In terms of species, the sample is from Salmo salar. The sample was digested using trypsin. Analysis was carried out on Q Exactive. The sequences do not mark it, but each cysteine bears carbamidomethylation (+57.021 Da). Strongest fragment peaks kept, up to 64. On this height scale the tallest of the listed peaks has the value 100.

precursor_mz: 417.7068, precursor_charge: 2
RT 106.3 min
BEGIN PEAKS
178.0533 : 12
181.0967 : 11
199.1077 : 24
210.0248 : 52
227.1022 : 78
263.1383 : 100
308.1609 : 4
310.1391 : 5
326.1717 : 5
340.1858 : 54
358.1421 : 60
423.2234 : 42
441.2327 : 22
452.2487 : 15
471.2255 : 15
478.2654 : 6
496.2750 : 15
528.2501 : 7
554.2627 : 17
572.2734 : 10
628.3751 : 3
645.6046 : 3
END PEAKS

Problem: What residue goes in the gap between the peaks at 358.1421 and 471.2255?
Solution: Spacing 113.0834 -> leucine or isoleucine (L/I), residue mass 113.0841.

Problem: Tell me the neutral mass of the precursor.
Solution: 833.399 Da, which is the difference m/z − 1.00728 multiplied by 2.

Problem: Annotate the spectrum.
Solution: 263.1383: y2; 358.1421: b3; 471.2255: b4; 572.2734: b5; 554.2627: b5-H2O; 340.1858: int PEL; 441.2327: int PELT

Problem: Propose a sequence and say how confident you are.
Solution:
  MPELTPF [0.85]